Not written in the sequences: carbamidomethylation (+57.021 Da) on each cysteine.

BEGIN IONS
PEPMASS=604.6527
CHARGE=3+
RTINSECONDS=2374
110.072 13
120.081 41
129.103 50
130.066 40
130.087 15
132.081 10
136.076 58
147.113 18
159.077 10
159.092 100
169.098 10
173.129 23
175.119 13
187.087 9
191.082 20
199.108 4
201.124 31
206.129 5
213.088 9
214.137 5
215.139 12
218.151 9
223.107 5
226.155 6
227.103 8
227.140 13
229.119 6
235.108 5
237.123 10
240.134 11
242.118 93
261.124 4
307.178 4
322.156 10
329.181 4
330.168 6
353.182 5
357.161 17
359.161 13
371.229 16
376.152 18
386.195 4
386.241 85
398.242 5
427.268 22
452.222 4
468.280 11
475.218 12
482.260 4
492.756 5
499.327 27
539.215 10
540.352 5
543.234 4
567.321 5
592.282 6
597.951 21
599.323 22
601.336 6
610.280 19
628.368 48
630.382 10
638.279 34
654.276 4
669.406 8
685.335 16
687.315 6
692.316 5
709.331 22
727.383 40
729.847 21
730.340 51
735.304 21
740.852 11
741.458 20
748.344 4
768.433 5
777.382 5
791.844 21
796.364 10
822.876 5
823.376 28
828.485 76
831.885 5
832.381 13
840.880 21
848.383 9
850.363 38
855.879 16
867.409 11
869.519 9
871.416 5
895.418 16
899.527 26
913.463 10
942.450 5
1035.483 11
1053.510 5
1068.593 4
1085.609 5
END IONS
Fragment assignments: 129.10 y1-H2O | 130.09 y1-NH3 | 147.11 y1 | 159.09 imm(W) | 201.12 y2-NH3 | 218.15 y2 | 240.13 internal-PAA | 330.17 internal-SLE | 353.18 b3-H2O | 357.16 internal-PMQ | 371.23 y7++ | 386.24 y4 | 499.33 y5 | 628.37 y6 | 709.33 b6-H2O | 741.46 y7 | 777.38 y14-NH3++ | 828.49 y8 | 895.42 b7-H2O | 899.53 y9 | 1068.59 y10-NH3 | 1085.61 y10
Candidate sequences:
1. (ac)-KAEPMQWASLELPAAK (95%)
Chemical formula: C82H130N20O24S
Precursor mass error: +4.1 ppm
Explained intensity: 36%
Protein match: Cysteine and histidine-rich domain-containing protein 1 (CHORDC1, Q9UHD1)
Position in protein: 306-321
Taxon: Homo sapiens
Neutral mass: 1810.936 Da

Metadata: The sample analysed here came from Homo sapiens. Enzyme used for proteolysis: trypsin. Ions fragmented via HCD.